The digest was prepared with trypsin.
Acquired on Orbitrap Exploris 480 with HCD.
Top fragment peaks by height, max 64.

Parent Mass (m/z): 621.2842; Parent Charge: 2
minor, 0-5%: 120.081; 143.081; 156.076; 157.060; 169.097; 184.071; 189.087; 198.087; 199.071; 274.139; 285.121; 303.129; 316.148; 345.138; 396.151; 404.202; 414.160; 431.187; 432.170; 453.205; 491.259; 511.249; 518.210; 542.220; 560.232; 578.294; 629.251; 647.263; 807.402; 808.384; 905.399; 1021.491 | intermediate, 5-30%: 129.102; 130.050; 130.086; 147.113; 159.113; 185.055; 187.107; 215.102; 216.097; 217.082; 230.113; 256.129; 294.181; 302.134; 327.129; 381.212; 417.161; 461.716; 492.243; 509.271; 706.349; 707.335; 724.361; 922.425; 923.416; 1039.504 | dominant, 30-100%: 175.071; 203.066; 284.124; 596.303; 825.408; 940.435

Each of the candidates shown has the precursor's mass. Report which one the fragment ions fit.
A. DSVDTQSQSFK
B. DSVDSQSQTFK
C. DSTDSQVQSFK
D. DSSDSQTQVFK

The answer is A. The matched b and y ions number 13 for A, 8 for B, 6 for C and 4 for D.

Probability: 0.99
Fragment assignments: 940.44 (y8), 825.41 (y7), 203.07 (b2), 596.30 (y5), 175.07 (a2), 284.12 (b3-H2O), 381.21 (y3), 922.43 (y8-H2O), 724.36 (y6), 147.11 (y1), 1039.50 (y9), 159.11 (int(SV-CO)), 923.42 (y8-NH3), 707.34 (y6-NH3), 294.18 (y2), 215.10 (int(VD)), 185.06 (b2-H2O), 187.11 (int(SV)), 509.27 (y4), 216.10 (int(QS)), 217.08 (int(DT)), 129.10 (y1-H2O), 492.24 (y4-NH3), 461.72 (y8-H2O(2+)), 130.09 (y1-NH3), 302.13 (b3), 327.13 (int(DTQ-H2O)), 230.11 (int(TQ)), 706.35 (y6-H2O), 417.16 (b4), 807.40 (y7-H2O), 199.07 (int(DT-H2O)), 432.17 (int(DTQS)), 491.26 (y4-H2O), 169.10 (int(SV-H2O)), 345.14 (int(DTQ)), 808.38 (y7-NH3), 303.13 (int(SQS)), 431.19 (int(QSQS)), 285.12 (int(SQS-H2O)), 189.09 (int(DT-CO)), 1021.49 (y9-H2O), 274.14 (a3), 511.25 (y9-H2O(2+)), 518.21 (b5), 578.29 (y5-H2O), 120.08 (Imm-F), 404.20 (y7-H2O(2+)), 316.15 (int(VDT)), 198.09 (int(QS-H2O))